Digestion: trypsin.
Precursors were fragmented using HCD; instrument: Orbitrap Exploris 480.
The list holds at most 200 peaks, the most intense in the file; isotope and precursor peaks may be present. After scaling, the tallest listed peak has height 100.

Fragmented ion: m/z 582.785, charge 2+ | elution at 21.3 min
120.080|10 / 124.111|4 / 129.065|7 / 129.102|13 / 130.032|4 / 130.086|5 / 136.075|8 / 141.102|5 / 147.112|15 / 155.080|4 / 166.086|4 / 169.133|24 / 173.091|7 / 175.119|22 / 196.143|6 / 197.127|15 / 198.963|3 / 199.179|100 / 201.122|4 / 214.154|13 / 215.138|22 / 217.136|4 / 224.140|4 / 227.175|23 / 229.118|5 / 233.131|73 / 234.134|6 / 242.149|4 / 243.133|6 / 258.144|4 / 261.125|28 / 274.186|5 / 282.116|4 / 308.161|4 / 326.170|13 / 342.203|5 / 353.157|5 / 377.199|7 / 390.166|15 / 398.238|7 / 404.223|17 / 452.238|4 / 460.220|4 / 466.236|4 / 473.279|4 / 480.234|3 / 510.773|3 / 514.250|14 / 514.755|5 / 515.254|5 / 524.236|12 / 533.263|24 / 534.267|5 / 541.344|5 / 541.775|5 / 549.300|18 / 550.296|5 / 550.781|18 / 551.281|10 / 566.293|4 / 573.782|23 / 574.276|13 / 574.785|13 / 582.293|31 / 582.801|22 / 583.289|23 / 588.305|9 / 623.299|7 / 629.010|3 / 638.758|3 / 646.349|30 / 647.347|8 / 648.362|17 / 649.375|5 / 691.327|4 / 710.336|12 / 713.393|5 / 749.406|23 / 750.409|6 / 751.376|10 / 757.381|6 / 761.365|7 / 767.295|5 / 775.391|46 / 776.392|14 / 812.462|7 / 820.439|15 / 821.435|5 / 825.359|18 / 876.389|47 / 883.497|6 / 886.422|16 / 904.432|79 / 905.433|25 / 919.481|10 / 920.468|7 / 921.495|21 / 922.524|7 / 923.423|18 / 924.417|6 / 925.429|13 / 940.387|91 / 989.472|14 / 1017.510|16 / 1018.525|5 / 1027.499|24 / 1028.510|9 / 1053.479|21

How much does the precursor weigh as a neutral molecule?
By the relation M = (m/z − 1.00728) × 2, M is 1163.555 Da.

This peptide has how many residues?
Residue count: 9.

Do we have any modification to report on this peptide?
Yep: oxidation on M1.

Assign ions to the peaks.
y1 +R = 175.119 | y3 +TQ = 404.223 | y4 +E = 533.263 | y5 +L = 646.349 | y6 +E = 775.391 | y7 +E = 904.432 | y8 +L = 1017.510 | b2 +M(+15.99)L = 261.125 | b3 +E = 390.166 | y4-H2O = 515.254 | y6-H2O = 757.381 | y7-H2O = 886.422 | b2-CH4SO = 197.127 | b3-CH4SO = 326.170 | a2 = 233.131 | parent-CH4SO++ = 550.781 | parent-H2O++ = 573.782 | a2 isotope = 234.134 | y4 isotope = 534.267 | parent-CH4SO++ isotope = 551.281 | y5 isotope = 647.347 | y6 isotope = 776.392 | y7 isotope = 905.433

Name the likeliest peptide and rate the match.
M(+15.99)LEELETQR
Confidence in the match: 90%
Competing matches: none in contention